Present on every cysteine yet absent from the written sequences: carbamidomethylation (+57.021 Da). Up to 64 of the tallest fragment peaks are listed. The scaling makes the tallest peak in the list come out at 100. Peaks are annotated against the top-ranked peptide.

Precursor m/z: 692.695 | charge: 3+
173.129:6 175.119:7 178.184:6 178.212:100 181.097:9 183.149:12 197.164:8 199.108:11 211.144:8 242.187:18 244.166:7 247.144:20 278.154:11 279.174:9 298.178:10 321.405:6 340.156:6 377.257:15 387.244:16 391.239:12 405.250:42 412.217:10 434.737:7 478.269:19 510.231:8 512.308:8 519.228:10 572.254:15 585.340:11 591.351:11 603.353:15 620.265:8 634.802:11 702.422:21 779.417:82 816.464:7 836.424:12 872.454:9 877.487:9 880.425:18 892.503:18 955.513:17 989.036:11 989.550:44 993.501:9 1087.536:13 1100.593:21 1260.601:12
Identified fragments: 278.154 y2 +MK; 391.239 y3 +L; 478.269 y4 +S; 591.351 y5 +I; 779.417 y7 +GM; 892.503 y8 +L; 989.550 y9 +P; 1100.593 y10 +Q[-17.0265]; 1260.601 y11 +C; 836.424 y15^2+; 242.187 b2 +KI; 405.250 b3 +Y; 603.353 b5 +PT; 702.422 b6 +V; 816.464 b7 +N; 1087.536 b9 +CQ[-17.0265]; 387.244 b3-H2O; 585.340 b5-H2O; 377.257 a3; 181.097 internal PT-H2O; 183.149 internal PL-CO; 199.108 internal PT; 211.144 internal PL; 298.178 internal PTV; 572.254 internal PTVNC
Best match: KIYPTVNCQ[-17.0265]PLGMISLMK
P(correct): 80%
Alternatives: KIYPTVN[-17.0265]CQPLGMISLMK, probability 5%
The doubt is over which residue is modified.
Protein match: Cystatin kininogen-type domain-containing protein (KNG1, G7MK69)
Residues: 363-380

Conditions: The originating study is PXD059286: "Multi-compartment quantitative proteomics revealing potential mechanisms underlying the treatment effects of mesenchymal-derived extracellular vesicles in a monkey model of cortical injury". The sample was taken from Macaca mulatta. Recorded for this sample: material: depleted plasma; health: cortical injury of primary motor cortex; time: 14 days after injury (before second infusion). Cleavage enzyme: trypsin. Mass spectrometer: Orbitrap Fusion Lumos. Fragmentation method: HCD.